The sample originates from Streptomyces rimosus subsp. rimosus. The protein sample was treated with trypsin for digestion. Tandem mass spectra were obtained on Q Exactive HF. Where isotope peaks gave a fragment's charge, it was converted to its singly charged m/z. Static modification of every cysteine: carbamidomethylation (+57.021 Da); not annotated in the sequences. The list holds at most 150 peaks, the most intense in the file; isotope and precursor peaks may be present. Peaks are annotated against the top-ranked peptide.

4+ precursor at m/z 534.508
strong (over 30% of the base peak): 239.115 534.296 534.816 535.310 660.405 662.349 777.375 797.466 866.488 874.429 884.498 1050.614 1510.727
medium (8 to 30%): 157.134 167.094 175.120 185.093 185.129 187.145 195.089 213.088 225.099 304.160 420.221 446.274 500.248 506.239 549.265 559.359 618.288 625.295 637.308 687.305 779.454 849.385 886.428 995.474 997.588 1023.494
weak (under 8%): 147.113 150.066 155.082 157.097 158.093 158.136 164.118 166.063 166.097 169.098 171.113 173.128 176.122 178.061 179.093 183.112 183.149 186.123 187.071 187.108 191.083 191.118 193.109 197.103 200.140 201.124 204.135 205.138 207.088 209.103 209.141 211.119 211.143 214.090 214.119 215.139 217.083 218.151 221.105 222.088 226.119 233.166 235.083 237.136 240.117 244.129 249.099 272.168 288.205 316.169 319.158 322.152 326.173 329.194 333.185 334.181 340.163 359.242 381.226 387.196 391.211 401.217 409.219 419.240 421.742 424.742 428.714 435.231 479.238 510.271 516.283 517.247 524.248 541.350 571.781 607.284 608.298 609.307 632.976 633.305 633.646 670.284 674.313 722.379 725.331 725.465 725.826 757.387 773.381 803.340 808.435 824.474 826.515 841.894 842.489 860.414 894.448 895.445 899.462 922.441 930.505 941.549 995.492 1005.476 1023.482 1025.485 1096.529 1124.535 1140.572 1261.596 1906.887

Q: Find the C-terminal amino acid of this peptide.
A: It is arginine (R).

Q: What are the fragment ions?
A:
175.120 → y1 +R
420.221 → y4 +SGT
549.265 → y5 +E
662.349 → y6 +L
777.375 → y7 +D
874.429 → y8 +P
1510.727 → y13
841.894 → y15 2+ +GD
632.976 → y17 3+ +TL
239.115 → b2 +TH
340.163 → b3 +T
510.271 → b5 +LG
625.295 → b6 +D
995.492 → b9 +VRD
1124.535 → b10 +E
1261.596 → b11 +H
158.093 → y1-NH3
428.714 → y8-H2O 2+
221.105 → b2-H2O
322.152 → b3-H2O
607.284 → b6-H2O
211.119 → a2
326.173 → int. PDL
409.219 → int. HTLG
500.248 → int. VRDE
176.122 → y1 isotope
240.117 → b2 isotope
633.305 → y17 3+ isotope

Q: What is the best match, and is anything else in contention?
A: THTLGDVRDEHPDLESGTR (almost certain, 99%)

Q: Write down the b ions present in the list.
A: b2, b3, b5, b6, b9, b10 and b11.

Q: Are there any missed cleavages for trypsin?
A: No cut occurred after R8, so the count is 1.

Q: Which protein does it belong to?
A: Lysine--tRNA ligase (lysX1, A0ABY3YUJ0), residues 643 to 661.